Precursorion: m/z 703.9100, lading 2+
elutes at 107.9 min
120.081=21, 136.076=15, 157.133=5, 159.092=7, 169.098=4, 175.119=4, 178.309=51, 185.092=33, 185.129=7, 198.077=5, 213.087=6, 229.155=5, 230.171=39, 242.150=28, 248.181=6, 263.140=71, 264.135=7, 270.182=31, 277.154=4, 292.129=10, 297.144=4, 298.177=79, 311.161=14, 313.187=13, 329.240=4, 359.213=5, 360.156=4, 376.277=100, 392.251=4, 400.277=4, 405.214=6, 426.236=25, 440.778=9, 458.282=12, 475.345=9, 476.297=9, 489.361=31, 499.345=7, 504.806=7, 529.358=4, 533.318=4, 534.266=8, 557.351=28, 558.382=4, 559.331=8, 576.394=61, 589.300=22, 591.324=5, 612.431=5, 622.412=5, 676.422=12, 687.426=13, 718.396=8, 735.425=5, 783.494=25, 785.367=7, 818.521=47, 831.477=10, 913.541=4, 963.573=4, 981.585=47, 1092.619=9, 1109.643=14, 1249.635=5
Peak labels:
376.277 y1 +K(tmt)
489.361 y2 +L
576.394 y3 +S
818.521 y5 +LE
981.585 y6 +Y
1109.643 y7 +Q
185.092 b2 +(ac)-AA
298.177 b3 +L
426.236 b4 +Q
589.300 b5 +Y
558.382 y3-H2O
687.426 y4-H2O
963.573 y6-H2O
1092.619 y7-NH3
270.182 a3
157.133 int. AL-CO
185.129 int. AL
242.150 int. LQ
264.135 int. QY-CO
277.154 int. YL
292.129 int. QY
313.187 int. ALQ
405.214 int. LQY
136.076 imm(Y)
230.171 whole tag
Call: (ac)-AALQYLESLK(tmt) (confidence 99%)
Calculated mass: 1405.8020 Da
Error: +2.5 ppm
Explained intensity: 61%
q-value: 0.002
Order not shown by the fragments: A1-A2, L6-E7

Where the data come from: The biological material was derived from Arabidopsis thaliana. Conditions of this sample: strain: Col-4; material: seedlings; genotype: wild type; medium: half-strength Murashige and Skoog, 1% sucrose, agar; fraction: 5. Digestion protease: trypsin. Spectra were acquired by HCD fragmentation; the instrument was Orbitrap Fusion Lumos.